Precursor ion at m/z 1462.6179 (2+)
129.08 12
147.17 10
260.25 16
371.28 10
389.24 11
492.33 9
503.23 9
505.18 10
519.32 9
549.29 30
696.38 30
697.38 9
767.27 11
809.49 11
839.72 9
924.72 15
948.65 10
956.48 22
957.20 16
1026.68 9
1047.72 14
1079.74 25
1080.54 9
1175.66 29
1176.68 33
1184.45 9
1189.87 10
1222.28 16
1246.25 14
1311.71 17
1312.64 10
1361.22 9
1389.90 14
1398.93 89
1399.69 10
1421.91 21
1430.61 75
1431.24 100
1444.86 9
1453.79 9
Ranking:
1. [Acetyl]-M[Oxidation]EDSMDMDM[Oxidation]SPLRPQNYLFGCELK - 40%
2. [Acetyl]-MEDSM[Oxidation]DMDM[Oxidation]SPLRPQNYLFGCELK - 25%
3. [Acetyl]-M[Oxidation]EDSMDM[Oxidation]DMSPLRPQNYLFGCELK - 20%
4. [Acetyl]-MEDSM[Oxidation]DM[Oxidation]DMSPLRPQNYLFGCELK - 10%
Protein match: Nucleophosmin (NPM1, P06748)
Residues: 1-24
Taxon: Homo sapiens
Precursor neutral mass: 2923.221 Da
Peak identities for the leading candidate: 147.17 = y1 +K; 260.25 = y2 +L; 389.24 = y3 +E; 492.33 = y4 +C; 549.29 = y5 +G; 696.38 = y6 +F; 809.49 = y7 +L; 1311.71 = y11; 839.72 = y14++ +PLR; 956.48 = y16++ +M[Oxidation]S; 1079.74 = y18++ +MD; 1246.25 = y21++ +SMD; 767.27 = b6; 1389.90 = b23++; 129.08 = y1-H2O; 371.28 = y3-H2O; 503.23 = b4-H2O; 1453.79 = p-H2O++; 697.38 = y6 M+1; 1312.64 = y11 M+1

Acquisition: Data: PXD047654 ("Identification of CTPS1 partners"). In terms of species, the sample is from Homo sapiens. Digestion protease: trypsin. Setup: Orbitrap Fusion, HCD. Low-resolution MS/MS; allow 0.5 m/z on fragment masses.